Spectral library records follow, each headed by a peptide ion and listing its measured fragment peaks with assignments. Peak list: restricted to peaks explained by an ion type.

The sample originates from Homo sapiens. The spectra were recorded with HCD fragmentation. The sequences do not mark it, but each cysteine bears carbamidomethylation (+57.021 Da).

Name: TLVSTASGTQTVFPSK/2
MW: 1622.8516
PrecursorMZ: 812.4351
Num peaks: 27
129.1028 13 y1-H2O
130.0864 9 y1-NH3
147.1134 14 y1
157.0976 3 PS-CO internal
185.0920 4 PS internal
187.1085 7 VS internal
187.1446 100 a2
215.1397 84 b2
216.1371 9 y2-H2O
217.1349 5 FP-CO internal
234.1460 18 y2
245.1291 4 FP internal
313.1882 12 y3-H2O
314.2086 12 b3
331.1985 90 y3
332.1631 3 FPS internal
383.2289 4 b4-H2O
460.2551 13 y4-H2O
478.2671 64 y4
577.3381 3 y5
678.3835 7 y6
964.5128 20 y9
1033.5415 3 y10-H2O
1051.5497 28 y10
1122.5778 14 y11
1223.6383 4 y12
1310.6639 4 y13
Probability: 0.99

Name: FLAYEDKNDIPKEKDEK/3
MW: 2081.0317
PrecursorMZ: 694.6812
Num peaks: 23
120.0804 84 Imm-F
129.1017 30 y1-H2O
136.0752 15 Imm-Y
147.1119 11 y1
233.1637 100 a2
258.1434 28 y2-H2O
261.1585 53 b2
276.1541 33 y2
332.1949 22 b3
437.2351 21 y7^2
519.2773 9 y4
598.3151 11 PKEKD internal
607.9626 10 y15^3
672.3647 12 y11^2
729.8712 10 y12^2
873.4622 56 y7
875.9214 23 y14^2
876.4244 35 y14^2 iso1
902.9246 13 y15-NH3^2
903.9377 15 b15^2
911.4434 61 y15^2
911.9426 76 y15^2 iso1
1096.4911 20 b9
Probability: 0.99

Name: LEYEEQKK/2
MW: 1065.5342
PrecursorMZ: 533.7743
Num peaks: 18
129.1025 11 y1-H2O
130.0872 2 y1-NH3
136.0759 12 Imm-Y
147.1129 4 y1
215.1392 64 a2
243.1341 37 b2
258.1067 2 EQ internal
265.1177 5 EY-CO internal
275.2078 5 y2
293.1114 10 EY internal
386.2433 3 y3-NH3
403.2651 3 y3
412.7112 25 y6^2
468.2286 18 y7-H2O^2
661.3493 19 y5
824.4152 100 y6
935.4513 4 y7-H2O
953.4655 25 y7
Probability: 0.99